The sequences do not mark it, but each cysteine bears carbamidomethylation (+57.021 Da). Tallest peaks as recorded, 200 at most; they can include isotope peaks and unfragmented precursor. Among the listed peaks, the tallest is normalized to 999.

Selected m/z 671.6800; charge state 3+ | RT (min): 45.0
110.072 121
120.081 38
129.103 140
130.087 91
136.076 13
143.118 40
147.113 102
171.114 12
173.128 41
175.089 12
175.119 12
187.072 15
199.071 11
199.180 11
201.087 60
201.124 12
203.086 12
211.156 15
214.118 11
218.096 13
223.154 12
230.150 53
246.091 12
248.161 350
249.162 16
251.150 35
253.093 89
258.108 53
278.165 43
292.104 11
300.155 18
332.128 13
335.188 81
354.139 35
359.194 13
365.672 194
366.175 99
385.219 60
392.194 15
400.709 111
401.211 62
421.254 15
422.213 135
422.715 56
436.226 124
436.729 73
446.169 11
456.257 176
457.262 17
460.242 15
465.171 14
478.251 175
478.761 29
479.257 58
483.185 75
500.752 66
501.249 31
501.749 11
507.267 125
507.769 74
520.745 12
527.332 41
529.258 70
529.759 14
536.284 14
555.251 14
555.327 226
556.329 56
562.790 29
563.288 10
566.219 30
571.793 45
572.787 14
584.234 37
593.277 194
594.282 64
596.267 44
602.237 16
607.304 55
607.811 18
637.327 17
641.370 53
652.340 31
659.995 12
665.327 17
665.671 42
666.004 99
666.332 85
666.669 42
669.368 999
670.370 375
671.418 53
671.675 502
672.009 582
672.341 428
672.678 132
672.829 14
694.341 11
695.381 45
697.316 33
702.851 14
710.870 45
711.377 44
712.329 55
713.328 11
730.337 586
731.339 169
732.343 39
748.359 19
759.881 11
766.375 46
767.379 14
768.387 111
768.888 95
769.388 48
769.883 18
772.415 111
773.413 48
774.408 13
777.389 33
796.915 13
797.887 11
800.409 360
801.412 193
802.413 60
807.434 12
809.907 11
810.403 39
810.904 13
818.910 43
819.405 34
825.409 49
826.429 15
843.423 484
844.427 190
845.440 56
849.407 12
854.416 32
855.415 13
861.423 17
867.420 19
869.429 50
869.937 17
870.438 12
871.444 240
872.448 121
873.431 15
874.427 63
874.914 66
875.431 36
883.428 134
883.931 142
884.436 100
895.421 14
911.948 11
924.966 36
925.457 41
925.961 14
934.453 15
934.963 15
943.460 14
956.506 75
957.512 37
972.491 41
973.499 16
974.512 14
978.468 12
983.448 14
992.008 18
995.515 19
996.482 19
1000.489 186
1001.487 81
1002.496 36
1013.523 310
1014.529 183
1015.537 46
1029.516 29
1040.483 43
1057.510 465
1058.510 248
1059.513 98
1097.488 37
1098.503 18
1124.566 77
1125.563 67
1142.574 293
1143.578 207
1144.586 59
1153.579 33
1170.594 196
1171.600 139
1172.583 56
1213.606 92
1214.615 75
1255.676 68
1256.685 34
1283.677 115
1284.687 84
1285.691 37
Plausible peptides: {"RVEAVNMAEGIIHDTETK": 0.90}
Formula: C84H141N25O30S
Calculated monoisotopic mass: 2011.9997 Da
Observed mass: 2012.018 Da
Explained peaks: y1 147.113; y2 248.161; y4 478.251; y5 593.277; y6 730.337; y6++ 365.672; y7 843.423; y7++ 422.213; y8 956.506; y8++ 478.761; y9 1013.523; y9++ 507.267; y10 1142.574; y10++ 571.793; y11 1213.606; y11++ 607.304; b3 385.219; b4 456.257; b5 555.327; b5++ 278.165; b6 669.368; b6++ 335.188; b7 800.409; b7++ 400.709; b8 871.444; b8++ 436.226; b9 1000.489; b9++ 500.752; b10 1057.510; b10++ 529.258; b11 1170.594; b12 1283.677; b13++ 710.870; b14++ 768.387; b15++ 818.910; b16++ 883.428; y1-H2O 129.103; y1-NH3 130.087; y2-H2O 230.150; y3-H2O 359.194; y4-H2O 460.242; y6-H2O 712.329; y7-H2O 825.409; y9-H2O 995.515; y10-H2O 1124.566; b2-NH3++ 120.081; b6-NH3 652.340; b7-NH3++ 392.194; b8-NH3 854.416; b10-NH3 1040.483; b10-NH3++ 520.745; b15-H2O++ 809.907; b15-NH3++ 810.403; b16-H2O++ 874.427; b16-NH3++ 874.914; a5 527.332; a6 641.370; a7 772.415; a9 972.491; a10 1029.516; a12 1255.676; precursor-H2O+++ 665.671; precursor-NH3+++ 666.004; precursor+++ 671.675; int(AV-CO) 143.118; int(AV) 171.114; int(MA-CO) 175.089; int(EG) 187.072; int(EA) 201.087; int(MA) 203.086; int(VN) 214.118; int(NM-CO) 218.096; int(IH-CO) 223.154; int(NM) 246.091; int(IH) 251.150; int(HD) 253.093; int(AEG) 258.108; int(VEA) 300.155; int(MAE) 332.128; int(HDT) 354.139; int(IHD) 366.175; int(GIIH) 421.254; int(NMAE) 446.169; int(HDTE) 483.185; imm. H 110.072; y2 isotope 249.162; b7++ isotope 401.211; y7++ isotope 422.715; b8++ isotope 436.729; b4 isotope 457.262; y4 isotope 479.257; b9++ isotope 501.249; b9++ 2nd isotope 501.749; y9++ isotope 507.769; b10++ isotope 529.759; b5 isotope 556.329; y5 isotope 594.282; y11++ isotope 607.811; precursor-NH3+++ isotope 666.332; precursor-NH3+++ 2nd isotope 666.669; b6 isotope 670.370; precursor+++ isotope 672.009; precursor+++ 2nd isotope 672.341; precursor+++ 3rd isotope 672.678; b13++ isotope 711.377; y6-H2O isotope 713.328; y6 isotope 731.339; y6 2nd isotope 732.343; b14++ isotope 768.888; b14++ 2nd isotope 769.388; b14++ 3rd isotope 769.883; a7 isotope 773.413; b7 isotope 801.412; b7 2nd isotope 802.413; b15-NH3++ isotope 810.904; b15++ isotope 819.405; y7 isotope 844.427; b8-NH3 isotope 855.415; b8 isotope 872.448; b16++ isotope 883.931; b16++ 2nd isotope 884.436; y8 isotope 957.512; a9 isotope 973.499; b9 isotope 1001.487; b9 2nd isotope 1002.496; y9 isotope 1014.529; y9 2nd isotope 1015.537; b10 isotope 1058.510; b10 2nd isotope 1059.513; y10-H2O isotope 1125.563; y10 isotope 1143.578; y10 2nd isotope 1144.586; b11 isotope 1171.600; y11 isotope 1214.615; a12 isotope 1256.685; b12 isotope 1284.687; b12 2nd isotope 1285.691

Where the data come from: Species: Homo sapiens. Fragmentation method: HCD.